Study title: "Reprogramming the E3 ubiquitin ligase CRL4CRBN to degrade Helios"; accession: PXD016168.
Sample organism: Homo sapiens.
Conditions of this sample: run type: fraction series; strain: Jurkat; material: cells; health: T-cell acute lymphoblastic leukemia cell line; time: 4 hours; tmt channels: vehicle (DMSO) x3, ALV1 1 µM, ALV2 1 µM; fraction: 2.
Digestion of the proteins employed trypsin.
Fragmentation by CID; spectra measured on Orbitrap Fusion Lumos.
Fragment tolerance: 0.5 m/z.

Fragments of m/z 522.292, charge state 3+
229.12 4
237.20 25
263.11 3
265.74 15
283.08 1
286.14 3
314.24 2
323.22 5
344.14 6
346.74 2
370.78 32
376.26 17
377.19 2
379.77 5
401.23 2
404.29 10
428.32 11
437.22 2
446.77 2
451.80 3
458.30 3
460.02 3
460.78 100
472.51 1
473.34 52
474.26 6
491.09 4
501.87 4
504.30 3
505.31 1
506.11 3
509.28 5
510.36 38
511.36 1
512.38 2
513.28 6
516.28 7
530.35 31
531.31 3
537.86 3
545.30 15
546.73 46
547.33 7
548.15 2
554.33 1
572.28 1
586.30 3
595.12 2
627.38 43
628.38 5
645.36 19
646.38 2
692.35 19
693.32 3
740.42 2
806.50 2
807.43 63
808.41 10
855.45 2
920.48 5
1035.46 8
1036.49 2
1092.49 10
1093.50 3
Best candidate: (+229.16)-DSLFDLDGPK(+229.16)
How sure: 99%
Formula: C65[13C]8H115N13[15N]2O22; Theoretical neutral mass: 1563.8550 Da; Share of listed intensity explained: 84%; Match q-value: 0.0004; Protein: PHD finger protein 23 (PHF23, Q9BUL5); Location: 135-144; Observed mass: 1563.854 Da; Residues the ladder does not order: D1-L3
Fragment matches:
m/z 376.26: y(1)
m/z 473.34: y(2)
m/z 237.20: y(2)++
m/z 530.35: y(3)
m/z 265.74: y(3)++
m/z 645.36: y(4)
m/z 323.22: y(4)++
m/z 379.77: y(5)++
m/z 437.22: y(6)++
m/z 545.30: b(3)
m/z 692.35: b(4)
m/z 807.43: b(5)
m/z 920.48: b(6)
m/z 460.78: b(6)++
m/z 1035.46: b(7)
m/z 1092.49: b(8)
m/z 546.73: b(8)++
m/z 512.38: y(3)-H2O
m/z 513.28: y(3)-NH3
m/z 627.38: y(4)-H2O
m/z 370.78: y(5)-H2O++
m/z 428.32: y(6)-H2O++
m/z 501.87: y(7)-H2O++
m/z 451.80: b(6)-H2O++
m/z 509.28: b(7)-H2O++
m/z 537.86: b(8)-H2O++
m/z 586.30: b(9)-H2O++
m/z 404.29: b(5)++ or a(2)
m/z 377.19: y(1) M+1
m/z 474.26: y(2) M+1
m/z 531.31: y(3) M+1
m/z 646.38: y(4) M+1
m/z 693.32: b(4) M+1
m/z 808.41: b(5) M+1
m/z 1036.49: b(7) M+1
m/z 1093.50: b(8) M+1